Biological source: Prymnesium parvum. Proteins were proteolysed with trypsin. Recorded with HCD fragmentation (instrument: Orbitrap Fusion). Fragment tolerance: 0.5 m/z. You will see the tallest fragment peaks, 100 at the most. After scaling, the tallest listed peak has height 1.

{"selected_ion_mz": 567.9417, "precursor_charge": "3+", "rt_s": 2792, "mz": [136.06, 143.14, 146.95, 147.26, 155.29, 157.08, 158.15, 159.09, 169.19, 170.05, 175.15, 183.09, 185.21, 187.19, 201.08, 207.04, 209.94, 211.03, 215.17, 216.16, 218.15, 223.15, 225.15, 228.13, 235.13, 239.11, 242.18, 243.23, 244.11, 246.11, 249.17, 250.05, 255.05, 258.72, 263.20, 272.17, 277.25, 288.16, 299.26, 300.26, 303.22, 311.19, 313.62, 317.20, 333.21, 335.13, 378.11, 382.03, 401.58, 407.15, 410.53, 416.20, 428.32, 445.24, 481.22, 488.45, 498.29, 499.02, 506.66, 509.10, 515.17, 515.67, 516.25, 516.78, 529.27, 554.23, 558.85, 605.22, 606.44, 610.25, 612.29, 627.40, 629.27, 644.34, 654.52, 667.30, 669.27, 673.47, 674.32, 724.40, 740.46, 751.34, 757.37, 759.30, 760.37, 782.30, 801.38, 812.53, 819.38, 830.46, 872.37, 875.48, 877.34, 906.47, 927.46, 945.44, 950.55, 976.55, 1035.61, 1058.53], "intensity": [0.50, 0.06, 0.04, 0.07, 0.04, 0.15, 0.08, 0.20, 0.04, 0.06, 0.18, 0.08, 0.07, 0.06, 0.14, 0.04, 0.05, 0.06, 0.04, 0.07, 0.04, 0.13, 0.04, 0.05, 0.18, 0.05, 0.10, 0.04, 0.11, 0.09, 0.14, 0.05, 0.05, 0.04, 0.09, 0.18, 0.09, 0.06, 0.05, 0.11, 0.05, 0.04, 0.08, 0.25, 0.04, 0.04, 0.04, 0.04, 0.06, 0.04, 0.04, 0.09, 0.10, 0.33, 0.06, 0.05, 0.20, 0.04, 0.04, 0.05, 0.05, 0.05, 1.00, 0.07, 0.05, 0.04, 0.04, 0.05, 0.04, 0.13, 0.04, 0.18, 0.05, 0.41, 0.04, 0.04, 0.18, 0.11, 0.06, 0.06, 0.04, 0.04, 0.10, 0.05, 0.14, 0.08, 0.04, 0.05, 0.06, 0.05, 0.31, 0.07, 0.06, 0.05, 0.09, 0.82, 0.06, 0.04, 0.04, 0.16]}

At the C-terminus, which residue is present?
R = arginine.

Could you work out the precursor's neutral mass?
Take the m/z, subtract 1.00728, multiply what remains by 3, and you get 1700.803 Da.

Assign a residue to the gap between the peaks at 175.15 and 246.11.
Measured gap 70.96 versus residue mass 71.04: a match to alanine (A).

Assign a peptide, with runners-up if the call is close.
* YLTHEDADLQAQAAR: very strong

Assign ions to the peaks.
- y1, 175.15
- y2, 246.11
- y3, 317.20
- y3(2+), 159.09
- y4, 445.24
- y4(2+), 223.15
- y5, 516.25
- y7, 757.37
- y8, 872.37
- b2, 277.25
- b3, 378.11
- b4, 515.17
- b6, 759.30
- b7, 830.46
- b8, 945.44
- b11(2+), 629.27
- y1-H2O, 157.08
- y2-H2O, 228.13
- y3-NH3, 300.26
- y5-H2O, 498.29
- a2, 249.17
- y6 or b5, 644.34
- y10 or b9, 1058.53
- imm Y, 136.06

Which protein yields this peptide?
Vacuolar protein 8 (AB1Y20_008379, A0AB34ISZ0), residues 769 to 783.